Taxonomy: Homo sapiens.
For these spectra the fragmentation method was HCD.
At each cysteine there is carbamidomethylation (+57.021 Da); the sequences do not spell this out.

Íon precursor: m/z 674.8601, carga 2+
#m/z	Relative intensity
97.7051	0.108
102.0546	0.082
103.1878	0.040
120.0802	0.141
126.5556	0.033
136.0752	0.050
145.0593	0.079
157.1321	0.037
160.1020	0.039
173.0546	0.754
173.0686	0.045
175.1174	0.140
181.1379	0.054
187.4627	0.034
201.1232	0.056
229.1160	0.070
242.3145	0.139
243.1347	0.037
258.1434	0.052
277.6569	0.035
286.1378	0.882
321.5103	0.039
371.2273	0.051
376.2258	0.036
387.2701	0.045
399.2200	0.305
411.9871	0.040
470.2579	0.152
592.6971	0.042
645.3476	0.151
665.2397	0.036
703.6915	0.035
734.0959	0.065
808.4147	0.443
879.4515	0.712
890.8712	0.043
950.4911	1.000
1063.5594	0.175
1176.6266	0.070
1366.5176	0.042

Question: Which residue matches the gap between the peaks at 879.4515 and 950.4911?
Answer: The step is 71.0396; alanine (A) has residue mass 71.0371 and matches it.

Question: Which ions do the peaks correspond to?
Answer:
175.1174 y1 +R
387.2701 y3 +VI
645.3476 y5 +EE
808.4147 y6 +Y
879.4515 y7 +A
950.4911 y8 +A
1063.5594 y9 +L
173.0546 b1 +[Carbamyl]-E
286.1378 b2 +L
399.2200 b3 +L
470.2579 b4 +A
145.0593 a1
258.1434 a2
371.2273 a3
201.1232 int. EV-CO
229.1160 int. EV
102.0546 immonium E
136.0752 immonium Y

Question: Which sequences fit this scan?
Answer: [Carbamyl]-ELLAAYEEVIR, probability 0.99

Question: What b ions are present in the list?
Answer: b1, b2, b3 and b4.

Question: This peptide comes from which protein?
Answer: Drebrin (DBN1, Q16643), residues 12 to 22.

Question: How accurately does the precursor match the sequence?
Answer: Theoretical m/z = 674.8590, thus error = +1.6 ppm.